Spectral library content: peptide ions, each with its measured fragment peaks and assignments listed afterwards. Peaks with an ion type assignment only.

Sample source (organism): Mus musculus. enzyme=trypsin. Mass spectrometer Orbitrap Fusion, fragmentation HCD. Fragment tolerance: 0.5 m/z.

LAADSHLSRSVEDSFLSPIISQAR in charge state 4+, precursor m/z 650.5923
pic 1266.59 intensité 5 <b12>
pic 1248.60 intensité 5 <b12-H2O>
pic 908.49 intensité 23 <b17²⁺>
pic 899.54 intensité 56 <b17-H2O²⁺>
pic 871.44 intensité 25 <y8>
pic 865.10 intensité 29 <b16²⁺>
pic 808.50 intensité 51 <b15²⁺>
pic 799.50 intensité 62 <b15-H2O²⁺>
pic 785.48 intensité 33 <y7 iso1>
pic 784.42 intensité 61 <y7>
pic 734.89 intensité 82 <b14²⁺>
pic 726.08 intensité 35 <b14-H2O²⁺>
pic 691.57 intensité 19 <b13²⁺>
pic 687.39 intensité 28 <y6>
pic 575.23 intensité 29 <y5 iso1>
pic 574.28 intensité 100 <y5>
pic 519.58 intensité 8 <b10²⁺>
pic 461.20 intensité 69 <y4>
pic 436.34 intensité 22 <y8²⁺>
pic 392.64 intensité 53 <y7²⁺>
pic 374.26 intensité 14 <y3>
pic 357.15 intensité 6 <y3-NH3>
pic 157.07 intensité 16 <a2 or y1-H2O>
Confidence in the match: very strong

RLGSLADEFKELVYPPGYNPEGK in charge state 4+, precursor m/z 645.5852
pic 1246.60 intensité 5 <b11>
pic 1117.61 intensité 6 <b10>
pic 990.50 intensité 10 <b9 iso1>
pic 989.46 intensité 27 <b9>
pic 959.43 intensité 13 <y9 iso1>
pic 958.40 intensité 20 <y9>
pic 862.34 intensité 31 <y8 iso1>
pic 861.39 intensité 80 <y8>
pic 842.50 intensité 10 <b8>
pic 811.53 intensité 28 <b14²⁺>
pic 764.30 intensité 14 <y7>
pic 729.96 intensité 27 <b13²⁺>
pic 680.47 intensité 20 <b12²⁺>
pic 623.95 intensité 24 <b11²⁺>
pic 598.32 intensité 13 <b6>
pic 479.81 intensité 100 <y9²⁺>
pic 431.26 intensité 23 <y8²⁺>
pic 430.20 intensité 20 <y4>
pic 357.32 intensité 6 <b7²⁺>
pic 204.10 intensité 11 <y2>
pic 187.13 intensité 9 <y2-NH3>
pic 136.05 intensité 55 <Y immonium>
pic 129.16 intensité 20 <a1 or y1-H2O>
Confidence in the match: very strong

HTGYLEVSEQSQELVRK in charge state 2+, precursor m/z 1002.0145
pic 1765.92 intensité 10 <y15 iso1>
pic 1764.99 intensité 12 <y15>
pic 1544.79 intensité 7 <y13>
pic 1302.72 intensité 16 <y11>
pic 1204.64 intensité 16 <y10 iso1>
pic 1203.59 intensité 29 <y10>
pic 1126.46 intensité 8 <b10-H2O>
pic 993.16 intensité 100 <precursor-H2O²⁺>
pic 933.55 intensité 17 <y16²⁺>
pic 883.09 intensité 8 <y15²⁺>
pic 800.33 intensité 7 <b7>
pic 772.56 intensité 8 <y6>
pic 754.53 intensité 7 <y6-H2O>
pic 701.32 intensité 16 <b6>
pic 683.32 intensité 5 <b6-H2O>
pic 644.30 intensité 6 <y5>
pic 572.41 intensité 5 <b5>
pic 515.31 intensité 5 <y4>
pic 459.24 intensité 13 <b4>
pic 441.18 intensité 5 <b4-H2O>
pic 402.26 intensité 5 <y3>
pic 303.18 intensité 10 <y2>
pic 239.12 intensité 37 <b2>
pic 211.08 intensité 7 <a2>
pic 135.98 intensité 5 <Y immonium>
pic 129.02 intensité 7 <y1-H2O>
Confidence in the match: very strong